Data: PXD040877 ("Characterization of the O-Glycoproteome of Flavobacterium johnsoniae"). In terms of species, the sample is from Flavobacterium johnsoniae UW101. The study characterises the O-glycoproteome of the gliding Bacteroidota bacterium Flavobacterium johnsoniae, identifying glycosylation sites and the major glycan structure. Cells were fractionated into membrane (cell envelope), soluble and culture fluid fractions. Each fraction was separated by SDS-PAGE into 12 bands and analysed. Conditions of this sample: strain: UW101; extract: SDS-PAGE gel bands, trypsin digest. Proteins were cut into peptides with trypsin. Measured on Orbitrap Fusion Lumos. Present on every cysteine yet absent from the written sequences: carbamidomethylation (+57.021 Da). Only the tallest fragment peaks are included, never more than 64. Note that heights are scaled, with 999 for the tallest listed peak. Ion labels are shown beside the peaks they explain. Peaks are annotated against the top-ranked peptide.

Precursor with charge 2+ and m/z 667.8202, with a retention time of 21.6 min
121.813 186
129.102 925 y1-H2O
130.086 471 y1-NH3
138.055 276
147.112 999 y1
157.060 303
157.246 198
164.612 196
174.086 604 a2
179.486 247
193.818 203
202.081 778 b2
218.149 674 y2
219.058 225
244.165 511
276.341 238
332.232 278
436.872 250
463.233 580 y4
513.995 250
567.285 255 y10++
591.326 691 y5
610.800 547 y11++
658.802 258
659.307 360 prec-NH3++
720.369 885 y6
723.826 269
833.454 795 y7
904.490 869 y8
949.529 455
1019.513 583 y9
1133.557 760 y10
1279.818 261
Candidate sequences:
1) NSNDALEKNMAK | 99%
Modifications: none | Calculated mass: 1333.6296 Da | Precursor error: -2.8 ppm | Share of listed intensity explained: 70% | Cleavages seen: 10 of 11 | From protein: OmpA/MotB domain protein (Fjoh_0831, A5FLP9) | Location: 101-112 | Species: Flavobacterium johnsoniae | Precursor neutral mass: 1333.626 Da